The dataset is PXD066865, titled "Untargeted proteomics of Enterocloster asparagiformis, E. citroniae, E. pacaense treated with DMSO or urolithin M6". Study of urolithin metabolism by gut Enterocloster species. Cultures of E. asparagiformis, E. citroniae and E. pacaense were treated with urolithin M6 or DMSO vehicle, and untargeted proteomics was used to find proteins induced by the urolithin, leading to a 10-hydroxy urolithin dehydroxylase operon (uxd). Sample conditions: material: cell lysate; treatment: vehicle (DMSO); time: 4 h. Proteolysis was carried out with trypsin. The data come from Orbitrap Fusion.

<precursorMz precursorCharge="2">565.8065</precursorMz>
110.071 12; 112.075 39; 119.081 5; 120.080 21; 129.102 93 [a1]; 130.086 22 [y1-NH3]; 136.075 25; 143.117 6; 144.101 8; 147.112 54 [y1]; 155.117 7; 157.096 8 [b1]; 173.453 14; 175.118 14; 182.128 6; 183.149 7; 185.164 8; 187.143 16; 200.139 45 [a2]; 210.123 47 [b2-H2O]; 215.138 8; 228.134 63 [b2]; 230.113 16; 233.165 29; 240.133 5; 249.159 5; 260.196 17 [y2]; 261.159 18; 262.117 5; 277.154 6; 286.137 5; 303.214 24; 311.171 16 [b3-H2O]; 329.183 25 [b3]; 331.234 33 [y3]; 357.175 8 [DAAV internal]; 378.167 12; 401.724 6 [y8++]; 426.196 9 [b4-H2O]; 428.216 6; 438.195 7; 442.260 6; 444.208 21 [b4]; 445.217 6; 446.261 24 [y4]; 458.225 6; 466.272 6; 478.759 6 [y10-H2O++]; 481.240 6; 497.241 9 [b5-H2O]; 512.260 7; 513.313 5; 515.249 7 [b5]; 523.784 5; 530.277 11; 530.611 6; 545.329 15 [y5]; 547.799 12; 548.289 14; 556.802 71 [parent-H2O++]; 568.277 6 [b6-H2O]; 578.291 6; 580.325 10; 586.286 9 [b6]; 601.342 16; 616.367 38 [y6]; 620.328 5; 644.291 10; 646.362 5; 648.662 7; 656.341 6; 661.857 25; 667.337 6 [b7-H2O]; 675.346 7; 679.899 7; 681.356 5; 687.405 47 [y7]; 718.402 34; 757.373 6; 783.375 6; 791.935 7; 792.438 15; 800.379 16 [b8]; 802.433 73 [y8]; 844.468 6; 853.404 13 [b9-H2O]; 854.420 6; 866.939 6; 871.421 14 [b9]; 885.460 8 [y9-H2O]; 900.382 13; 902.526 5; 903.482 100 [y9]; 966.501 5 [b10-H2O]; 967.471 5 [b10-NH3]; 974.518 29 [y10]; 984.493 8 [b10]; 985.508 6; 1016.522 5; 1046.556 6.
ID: [Formyl]-KATDAAVDAIK [0.90]
Modified residues: formylation on the N-terminus | Monoisotopic mass: 1129.5979 Da | Precursor mass error: +0.5 ppm | Explained intensity: 60%